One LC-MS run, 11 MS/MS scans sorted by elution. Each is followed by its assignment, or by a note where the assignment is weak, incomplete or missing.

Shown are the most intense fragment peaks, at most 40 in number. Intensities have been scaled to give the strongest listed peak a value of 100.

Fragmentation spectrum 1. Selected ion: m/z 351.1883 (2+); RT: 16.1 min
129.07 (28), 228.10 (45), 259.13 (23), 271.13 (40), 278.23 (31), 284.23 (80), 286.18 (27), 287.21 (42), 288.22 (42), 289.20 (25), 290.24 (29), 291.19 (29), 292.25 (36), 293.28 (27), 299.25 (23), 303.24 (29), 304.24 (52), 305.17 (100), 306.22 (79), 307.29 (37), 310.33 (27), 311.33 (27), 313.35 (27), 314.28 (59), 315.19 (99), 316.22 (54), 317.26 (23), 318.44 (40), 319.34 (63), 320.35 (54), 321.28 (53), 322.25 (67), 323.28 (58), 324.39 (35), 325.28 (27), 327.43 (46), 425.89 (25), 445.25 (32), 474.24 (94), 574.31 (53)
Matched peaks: nothing assigned
Sequences that fit: unidentified
Neutral mass: 700.362 Da

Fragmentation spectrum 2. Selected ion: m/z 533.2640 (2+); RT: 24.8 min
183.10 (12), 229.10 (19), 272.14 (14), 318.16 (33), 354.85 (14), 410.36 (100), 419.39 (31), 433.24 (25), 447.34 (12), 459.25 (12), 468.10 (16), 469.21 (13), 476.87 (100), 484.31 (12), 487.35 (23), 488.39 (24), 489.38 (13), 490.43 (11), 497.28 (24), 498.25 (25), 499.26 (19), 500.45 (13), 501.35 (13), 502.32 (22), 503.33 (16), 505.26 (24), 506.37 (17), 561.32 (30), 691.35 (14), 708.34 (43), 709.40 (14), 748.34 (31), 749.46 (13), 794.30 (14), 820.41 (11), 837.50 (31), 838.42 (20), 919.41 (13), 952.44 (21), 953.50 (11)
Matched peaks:
| m/z | ion |
|---|---|
| 318.16 | y3+ +GNK |
| 433.24 | y4+ +D |
| 561.32 | y5+ +K |
| 708.34 | y6+ +F |
| 354.85 | y6++ |
| 837.50 | y7+ +E |
| 419.39 | y7++ |
| 952.44 | y8+ +D |
| 476.87 | y8++ |
| 229.10 | b2+ +ID |
| 505.26 | b4+ +EF |
| 748.34 | b6+ +KD |
| 919.41 | b8+ +GN |
| 691.35 | y6-NH3+ |
| 820.41 | y7-NH3+ |
| 410.36 | y7-H2O++ |
| 709.40 | y6+ 13C |
| 749.46 | b6+ 13C |
| 838.42 | y7+ 13C |
| 953.50 | y8+ 13C |
Sequences that fit:
1. IDEFKDGNK: near certain
Calculated monoisotopic mass: 1064.5138 Da; Mass error: -0.4 ppm; Cleavages seen: 7 of 8; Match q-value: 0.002; Neutral mass: 1064.513 Da

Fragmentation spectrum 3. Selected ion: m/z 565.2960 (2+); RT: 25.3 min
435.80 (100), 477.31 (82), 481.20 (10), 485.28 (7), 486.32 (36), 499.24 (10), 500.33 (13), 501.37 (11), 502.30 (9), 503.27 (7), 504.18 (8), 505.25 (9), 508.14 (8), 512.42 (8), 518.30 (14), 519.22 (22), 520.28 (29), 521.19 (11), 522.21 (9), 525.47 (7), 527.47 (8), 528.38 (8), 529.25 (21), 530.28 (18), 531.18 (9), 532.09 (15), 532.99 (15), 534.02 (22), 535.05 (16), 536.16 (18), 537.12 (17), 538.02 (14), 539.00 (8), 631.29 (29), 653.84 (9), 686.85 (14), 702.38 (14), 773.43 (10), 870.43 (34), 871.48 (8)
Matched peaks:
| m/z | ion |
|---|---|
| 631.29 | y7+ |
| 702.38 | y8+ +A |
| 773.43 | y9+ +A |
| 870.43 | y10+ +P |
| 435.80 | y10++ |
| 486.32 | y11++ +T |
| 499.24 | b6+ |
| 477.31 | y11-H2O++ |
| 481.20 | b6-H2O+ |
| 871.48 | y10+ 13C |
Sequences that fit:
1. SATPAAPASTAGK: very likely
Calculated monoisotopic mass: 1128.5775 Da; Mass error: -0.0 ppm; Cleavages seen: 5 of 12; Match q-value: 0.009; Neutral mass: 1128.577 Da

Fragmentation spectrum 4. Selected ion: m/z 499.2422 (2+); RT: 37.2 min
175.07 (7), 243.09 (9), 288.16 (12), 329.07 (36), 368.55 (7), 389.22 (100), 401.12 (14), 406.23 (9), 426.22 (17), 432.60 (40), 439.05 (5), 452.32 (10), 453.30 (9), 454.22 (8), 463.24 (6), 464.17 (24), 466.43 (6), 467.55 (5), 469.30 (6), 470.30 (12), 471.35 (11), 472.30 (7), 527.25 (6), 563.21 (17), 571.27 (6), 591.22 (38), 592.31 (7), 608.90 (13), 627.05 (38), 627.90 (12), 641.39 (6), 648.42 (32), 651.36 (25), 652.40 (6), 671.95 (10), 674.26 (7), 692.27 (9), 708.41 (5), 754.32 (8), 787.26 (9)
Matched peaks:
| m/z | ion |
|---|---|
| 175.07 | y1+ +R |
| 288.16 | y2+ +I |
| 389.22 | y3+ +T |
| 651.36 | y5+ +YV |
| 406.23 | y6++ +C(cam) |
| 470.30 | y4-H2O+ |
| 329.07 | b3-H2O+ |
| 591.22 | b5-H2O+ |
| 692.27 | b6-H2O+ |
| 592.31 | b5-H2O+ 13C |
| 652.40 | y5+ 13C |
Sequences that fit:
1. EGC(cam)YVTIR: very likely
Calculated monoisotopic mass: 996.4699 Da; Mass error: -0.0 ppm; Cleavages seen: 5 of 7; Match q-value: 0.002; Neutral mass: 996.470 Da

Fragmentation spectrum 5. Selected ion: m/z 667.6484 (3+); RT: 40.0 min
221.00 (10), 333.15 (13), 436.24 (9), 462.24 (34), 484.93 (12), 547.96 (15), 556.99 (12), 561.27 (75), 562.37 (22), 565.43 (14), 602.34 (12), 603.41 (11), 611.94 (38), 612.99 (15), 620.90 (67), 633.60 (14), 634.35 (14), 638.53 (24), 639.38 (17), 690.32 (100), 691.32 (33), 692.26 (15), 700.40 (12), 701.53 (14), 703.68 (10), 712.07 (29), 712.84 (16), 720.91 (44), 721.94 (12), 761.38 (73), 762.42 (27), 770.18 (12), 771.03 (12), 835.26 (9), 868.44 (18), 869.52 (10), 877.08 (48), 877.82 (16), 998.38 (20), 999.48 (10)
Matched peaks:
| m/z | ion |
|---|---|
| 462.24 | y4+ |
| 620.90 | y10++ |
| 720.91 | y12++ +LS |
| 561.27 | b5+ |
| 761.38 | b7+ +LS |
| 611.94 | y10-H2O++ |
| 333.15 | y3+ or b3+ |
| 556.99 | y14+++ or b14+++ |
| 562.37 | b5+ 13C |
| 762.42 | b7+ 13C |
Sequences that fit:
1. KFGDILSC(cam)KVM(ox)EDEEGK: likely
Neutral mass: 1999.923 Da

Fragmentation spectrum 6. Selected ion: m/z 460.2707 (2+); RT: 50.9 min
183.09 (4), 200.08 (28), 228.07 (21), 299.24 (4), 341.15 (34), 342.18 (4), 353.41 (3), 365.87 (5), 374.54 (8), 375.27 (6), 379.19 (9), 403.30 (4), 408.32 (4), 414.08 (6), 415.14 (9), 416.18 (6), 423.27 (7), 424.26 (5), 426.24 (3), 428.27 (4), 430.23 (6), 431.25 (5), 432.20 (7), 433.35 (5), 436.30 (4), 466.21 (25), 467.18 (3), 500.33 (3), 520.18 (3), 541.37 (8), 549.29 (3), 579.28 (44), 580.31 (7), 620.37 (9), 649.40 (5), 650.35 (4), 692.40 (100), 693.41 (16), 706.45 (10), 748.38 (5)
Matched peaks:
| m/z | ion |
|---|---|
| 379.19 | y3+ +GFR |
| 466.21 | y4+ +S |
| 579.28 | y5+ +I |
| 692.40 | y6+ +L |
| 403.30 | y7++ +I |
| 228.07 | b2+ +NI |
| 341.15 | b3+ +L |
| 541.37 | b5+ +IS |
| 436.30 | b4-H2O+ |
| 200.08 | a2+ |
| 426.24 | a4+ |
| 467.18 | y4+ 13C |
| 693.41 | y6+ 13C |
Sequences that fit:
1. NILISGFR: very likely
Calculated monoisotopic mass: 918.5287 Da; Mass error: -2.0 ppm; Cleavages seen: 5 of 7; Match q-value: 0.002; Neutral mass: 918.527 Da

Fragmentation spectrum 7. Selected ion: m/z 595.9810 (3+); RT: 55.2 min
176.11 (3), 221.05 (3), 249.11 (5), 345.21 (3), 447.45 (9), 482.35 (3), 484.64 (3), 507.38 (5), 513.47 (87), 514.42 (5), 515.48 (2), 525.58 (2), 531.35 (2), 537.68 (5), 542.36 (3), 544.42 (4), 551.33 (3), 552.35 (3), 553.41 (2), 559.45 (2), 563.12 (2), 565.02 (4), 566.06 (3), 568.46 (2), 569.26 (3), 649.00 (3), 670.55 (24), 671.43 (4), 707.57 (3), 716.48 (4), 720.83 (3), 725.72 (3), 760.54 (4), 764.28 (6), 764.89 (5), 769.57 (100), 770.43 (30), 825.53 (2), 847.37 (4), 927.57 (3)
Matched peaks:
| m/z | ion |
|---|---|
| 670.55 | y13++ |
| 769.57 | y15++ +PT |
| 513.47 | y15+++ |
| 249.11 | b2+ +FT |
| 544.42 | b5+ +PTP |
| 447.45 | b4+ or y13+++ |
Sequences that fit:
1. FTPTPVASLGIFHDGAR: likely
Neutral mass: 1784.921 Da

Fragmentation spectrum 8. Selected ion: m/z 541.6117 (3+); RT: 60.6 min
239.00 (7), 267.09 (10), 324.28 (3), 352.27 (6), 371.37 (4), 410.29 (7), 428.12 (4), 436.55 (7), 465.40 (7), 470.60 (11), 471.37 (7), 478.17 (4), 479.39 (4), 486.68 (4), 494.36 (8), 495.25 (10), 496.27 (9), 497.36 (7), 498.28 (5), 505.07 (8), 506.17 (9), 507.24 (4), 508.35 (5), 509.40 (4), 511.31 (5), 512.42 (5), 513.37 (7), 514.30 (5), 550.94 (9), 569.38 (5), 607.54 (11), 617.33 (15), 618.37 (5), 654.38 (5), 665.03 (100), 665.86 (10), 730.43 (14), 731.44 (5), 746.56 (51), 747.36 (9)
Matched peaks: nothing assigned
Sequences that fit: unidentified
Neutral mass: 1621.813 Da

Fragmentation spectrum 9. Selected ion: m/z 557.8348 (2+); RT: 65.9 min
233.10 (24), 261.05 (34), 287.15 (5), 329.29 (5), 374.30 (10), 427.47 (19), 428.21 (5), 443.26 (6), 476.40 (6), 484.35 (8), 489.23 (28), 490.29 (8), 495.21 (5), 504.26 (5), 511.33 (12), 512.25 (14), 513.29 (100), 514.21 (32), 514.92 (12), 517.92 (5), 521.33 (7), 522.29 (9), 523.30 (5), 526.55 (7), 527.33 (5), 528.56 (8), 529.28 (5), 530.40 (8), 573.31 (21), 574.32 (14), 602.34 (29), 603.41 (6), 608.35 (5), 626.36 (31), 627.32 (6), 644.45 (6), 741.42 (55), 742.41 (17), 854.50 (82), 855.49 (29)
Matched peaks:
| m/z | ion |
|---|---|
| 513.29 | y4+ |
| 626.36 | y5+ +L |
| 741.42 | y6+ +D |
| 854.50 | y7+ +L |
| 484.35 | y8++ +L |
| 261.05 | b2+ +FL |
| 374.30 | b3+ +L |
| 489.23 | b4+ +D |
| 602.34 | b5+ +L |
| 608.35 | y5-H2O+ |
| 233.10 | a2+ |
| 490.29 | b4+ 13C |
| 514.21 | y4+ 13C |
| 603.41 | b5+ 13C |
| 627.32 | y5+ 13C |
| 742.41 | y6+ 13C |
| 855.49 | y7+ 13C |
Sequences that fit:
1. FLLDLPQLR: very likely
Calculated monoisotopic mass: 1113.6546 Da; Mass error: +0.4 ppm; Cleavages seen: 5 of 8; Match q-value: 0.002; Neutral mass: 1113.655 Da

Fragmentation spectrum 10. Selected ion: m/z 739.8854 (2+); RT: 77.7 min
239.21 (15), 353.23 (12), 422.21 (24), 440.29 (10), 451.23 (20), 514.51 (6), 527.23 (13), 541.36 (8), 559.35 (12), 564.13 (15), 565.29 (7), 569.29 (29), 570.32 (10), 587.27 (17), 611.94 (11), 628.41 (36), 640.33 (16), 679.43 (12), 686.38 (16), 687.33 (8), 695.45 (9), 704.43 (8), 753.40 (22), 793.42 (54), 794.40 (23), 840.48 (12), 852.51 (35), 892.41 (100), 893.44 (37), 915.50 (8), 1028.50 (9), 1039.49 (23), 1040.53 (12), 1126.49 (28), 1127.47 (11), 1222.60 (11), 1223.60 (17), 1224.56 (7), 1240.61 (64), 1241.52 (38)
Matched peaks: nothing assigned
Sequences that fit: no reliable match
Neutral mass: 1477.756 Da

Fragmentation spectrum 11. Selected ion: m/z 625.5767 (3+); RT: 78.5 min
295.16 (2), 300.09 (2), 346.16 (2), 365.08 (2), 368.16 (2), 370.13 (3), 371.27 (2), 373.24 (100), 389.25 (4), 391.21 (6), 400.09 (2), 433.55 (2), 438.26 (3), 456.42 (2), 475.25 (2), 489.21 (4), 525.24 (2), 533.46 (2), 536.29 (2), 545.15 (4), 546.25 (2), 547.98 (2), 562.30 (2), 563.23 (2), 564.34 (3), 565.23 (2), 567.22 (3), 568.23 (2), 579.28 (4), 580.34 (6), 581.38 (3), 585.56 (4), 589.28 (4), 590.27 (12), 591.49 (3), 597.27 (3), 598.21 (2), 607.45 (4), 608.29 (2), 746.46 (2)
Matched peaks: nothing assigned
Sequences that fit: unidentified
Neutral mass: 1873.708 Da

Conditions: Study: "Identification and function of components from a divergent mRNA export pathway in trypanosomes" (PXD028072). The sample derives from Trypanosoma cruzi Dm28c. The study looks for protein interactors of the mRNA export factors TcSub2 and TceIF4AIII in Trypanosoma cruzi, to find new parts of the trypanosome mRNA maturation and export machinery. Each bait purification is paired with a wild-type control purification. Sample details: strain: Dm28c; genotype: wild type. Enzyme: trypsin. MS/MS acquired on LTQ Orbitrap XL ETD. The fragment scans are low resolution (about ±0.5 m/z).